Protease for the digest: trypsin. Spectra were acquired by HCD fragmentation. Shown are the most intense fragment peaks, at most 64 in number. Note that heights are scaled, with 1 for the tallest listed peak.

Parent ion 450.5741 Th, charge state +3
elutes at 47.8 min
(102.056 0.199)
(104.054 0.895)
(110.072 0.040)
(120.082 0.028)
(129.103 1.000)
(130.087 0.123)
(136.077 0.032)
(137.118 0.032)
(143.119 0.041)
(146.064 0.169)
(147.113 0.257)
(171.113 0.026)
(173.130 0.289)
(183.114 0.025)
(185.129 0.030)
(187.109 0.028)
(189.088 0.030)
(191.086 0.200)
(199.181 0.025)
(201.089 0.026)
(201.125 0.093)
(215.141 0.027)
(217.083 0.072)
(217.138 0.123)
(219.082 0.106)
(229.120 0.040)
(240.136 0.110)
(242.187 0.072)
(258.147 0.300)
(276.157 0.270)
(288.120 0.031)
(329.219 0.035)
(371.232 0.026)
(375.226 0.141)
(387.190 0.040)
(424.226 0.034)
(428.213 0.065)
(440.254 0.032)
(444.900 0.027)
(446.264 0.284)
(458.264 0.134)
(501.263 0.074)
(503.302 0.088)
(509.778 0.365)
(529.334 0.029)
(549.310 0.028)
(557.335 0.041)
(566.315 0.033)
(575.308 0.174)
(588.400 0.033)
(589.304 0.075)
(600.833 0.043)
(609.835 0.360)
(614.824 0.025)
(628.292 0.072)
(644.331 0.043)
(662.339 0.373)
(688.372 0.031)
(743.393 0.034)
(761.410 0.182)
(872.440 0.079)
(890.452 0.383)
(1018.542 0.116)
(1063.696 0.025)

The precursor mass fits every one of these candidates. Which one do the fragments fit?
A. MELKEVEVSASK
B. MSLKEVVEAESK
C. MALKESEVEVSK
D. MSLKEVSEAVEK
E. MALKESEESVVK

The peptide is MSLKEVSEAVEK (D). The b and y ions that match come to 2 for A, 11 for B, 2 for C, 15 for D and 3 for E.

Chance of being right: 0.99
Assignments: 129.103 [y1-H2O], 104.054 [M immonium], 890.452 [y8], 662.339 [y6], 509.778 [y9²⁺], 609.835 [y11²⁺], 258.147 [y2-H2O], 173.130 [internal SL-CO], 446.264 [y4], 276.157 [y2], 147.113 [y1], 191.086 [a2], 102.056 [E immonium], 761.410 [y7], 575.308 [y5], 375.226 [y3], 458.264 [internal SLKE], 130.087 [y1-NH3], 1018.542 [y9], 219.082 [b2], 201.125 [internal SL], 872.440 [y8-H2O], 589.304 [b5], 501.263 [y9-NH3²⁺], 217.083 [internal SE], 242.187 [internal LK], 600.833 [y11-H2O²⁺], 644.331 [y6-H2O], 143.119 [internal AV-CO], 387.190 [internal VSEA], 229.120 [internal EV], 329.219 [internal SLK], 743.393 [y7-H2O], 566.315 [y10²⁺], 288.120 [internal SEA], 688.372 [b6], 189.088 [internal SE-CO], 187.109 [internal VS], 444.900 [p-NH3³⁺], 171.113 [internal AV], 371.232 [internal LKE], 201.089 [internal EA], 183.114 [internal SL-H2O]